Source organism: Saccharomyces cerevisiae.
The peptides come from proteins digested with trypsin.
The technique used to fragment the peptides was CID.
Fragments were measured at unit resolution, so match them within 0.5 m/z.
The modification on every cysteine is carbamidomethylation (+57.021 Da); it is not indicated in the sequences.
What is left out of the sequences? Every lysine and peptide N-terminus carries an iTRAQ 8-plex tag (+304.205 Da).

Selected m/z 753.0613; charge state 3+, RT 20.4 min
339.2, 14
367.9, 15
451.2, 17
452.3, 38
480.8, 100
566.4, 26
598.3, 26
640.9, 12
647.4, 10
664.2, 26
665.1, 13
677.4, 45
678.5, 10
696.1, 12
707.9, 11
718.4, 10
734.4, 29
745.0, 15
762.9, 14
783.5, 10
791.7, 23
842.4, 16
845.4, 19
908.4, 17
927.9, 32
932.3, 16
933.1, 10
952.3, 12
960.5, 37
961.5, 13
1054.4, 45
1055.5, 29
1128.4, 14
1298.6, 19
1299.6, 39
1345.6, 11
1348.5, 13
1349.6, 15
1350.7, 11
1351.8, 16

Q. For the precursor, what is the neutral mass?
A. 2256.162 Da, i.e. (m/z − 1.00728) × 3.

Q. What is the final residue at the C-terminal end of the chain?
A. K (lysine).

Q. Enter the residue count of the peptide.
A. Length: 15 residues.

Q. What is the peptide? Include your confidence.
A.
#1 DYIM(+15.99)SPVGNPEGPEK (firm, 99%)

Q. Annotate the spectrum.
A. 480.8 = y6++, 677.4 = y3+, 960.5 = y6+, 734.4 = y4+, 664.2 = y10++, 566.4 = y8++, 845.4 = y5-H2O+, 451.2 = y1+, 367.9 = y4++, 339.2 = y3++, 961.5 = y6+ iso1, 707.9 = y11++, 678.5 = y3+ iso1

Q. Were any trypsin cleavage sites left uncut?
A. None.

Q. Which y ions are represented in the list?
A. y1, y3, y4, y6, y8, y10 and y11.

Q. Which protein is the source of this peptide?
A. Fructose-bisphosphate aldolase (FBA1, P14540), residues 309 to 323.

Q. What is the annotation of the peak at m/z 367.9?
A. You are looking at y4++ at m/z 367.9, which corresponds to the last 4 residues (GPEK), charge 2+.